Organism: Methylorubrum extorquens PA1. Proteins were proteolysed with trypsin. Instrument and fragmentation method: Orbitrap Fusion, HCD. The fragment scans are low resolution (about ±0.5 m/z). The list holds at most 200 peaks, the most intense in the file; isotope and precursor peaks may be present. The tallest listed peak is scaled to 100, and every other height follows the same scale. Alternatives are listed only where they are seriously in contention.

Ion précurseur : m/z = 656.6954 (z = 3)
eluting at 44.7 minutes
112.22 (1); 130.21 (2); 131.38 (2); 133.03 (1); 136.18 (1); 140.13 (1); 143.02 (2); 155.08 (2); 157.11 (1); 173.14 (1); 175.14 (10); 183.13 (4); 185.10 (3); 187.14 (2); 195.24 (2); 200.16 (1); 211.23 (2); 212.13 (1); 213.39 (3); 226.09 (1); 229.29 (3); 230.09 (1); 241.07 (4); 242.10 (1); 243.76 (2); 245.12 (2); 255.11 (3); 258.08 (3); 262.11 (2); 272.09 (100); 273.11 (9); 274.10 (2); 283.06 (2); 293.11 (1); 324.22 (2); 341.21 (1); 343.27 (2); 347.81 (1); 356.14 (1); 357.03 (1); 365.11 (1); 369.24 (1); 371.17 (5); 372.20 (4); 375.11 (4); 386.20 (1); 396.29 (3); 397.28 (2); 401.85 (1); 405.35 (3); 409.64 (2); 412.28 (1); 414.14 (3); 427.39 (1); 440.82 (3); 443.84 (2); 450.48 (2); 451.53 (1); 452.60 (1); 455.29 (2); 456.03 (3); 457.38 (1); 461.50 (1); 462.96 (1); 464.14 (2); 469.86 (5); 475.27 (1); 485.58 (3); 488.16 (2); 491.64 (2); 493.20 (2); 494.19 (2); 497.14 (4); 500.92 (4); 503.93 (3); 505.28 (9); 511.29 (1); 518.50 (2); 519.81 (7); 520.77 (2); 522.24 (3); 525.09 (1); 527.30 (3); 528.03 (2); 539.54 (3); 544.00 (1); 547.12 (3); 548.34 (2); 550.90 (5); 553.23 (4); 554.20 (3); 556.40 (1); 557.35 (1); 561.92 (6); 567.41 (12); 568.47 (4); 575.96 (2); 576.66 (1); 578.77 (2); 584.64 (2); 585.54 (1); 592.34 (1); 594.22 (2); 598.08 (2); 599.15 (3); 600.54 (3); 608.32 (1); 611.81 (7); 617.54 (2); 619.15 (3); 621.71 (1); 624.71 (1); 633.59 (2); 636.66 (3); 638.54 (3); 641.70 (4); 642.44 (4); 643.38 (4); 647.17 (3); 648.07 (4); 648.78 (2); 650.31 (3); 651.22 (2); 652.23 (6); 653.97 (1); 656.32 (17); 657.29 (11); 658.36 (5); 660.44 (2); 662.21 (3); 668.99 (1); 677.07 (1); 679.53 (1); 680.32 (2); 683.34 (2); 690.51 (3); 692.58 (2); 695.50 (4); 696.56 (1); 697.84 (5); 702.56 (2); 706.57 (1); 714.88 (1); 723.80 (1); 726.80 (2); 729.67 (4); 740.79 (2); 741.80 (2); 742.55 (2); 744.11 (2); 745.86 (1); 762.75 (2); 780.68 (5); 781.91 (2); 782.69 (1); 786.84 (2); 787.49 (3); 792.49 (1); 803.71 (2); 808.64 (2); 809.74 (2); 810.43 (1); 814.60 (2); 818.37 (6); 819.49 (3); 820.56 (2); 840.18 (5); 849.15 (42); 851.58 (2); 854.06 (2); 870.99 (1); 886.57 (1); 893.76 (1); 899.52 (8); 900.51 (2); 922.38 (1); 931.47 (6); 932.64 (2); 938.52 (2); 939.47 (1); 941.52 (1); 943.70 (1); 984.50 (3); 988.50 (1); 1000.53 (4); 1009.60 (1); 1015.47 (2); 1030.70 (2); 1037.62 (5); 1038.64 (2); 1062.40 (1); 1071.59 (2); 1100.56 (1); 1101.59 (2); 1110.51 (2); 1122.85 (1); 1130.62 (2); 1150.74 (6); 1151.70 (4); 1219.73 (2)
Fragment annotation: 175.14 y1, 272.09 y2, 527.30 y5, 899.52 y9, 900.51 y9 13C
ID: DYIVPYAFVTSLAAALPR via the M+1 peak - 55%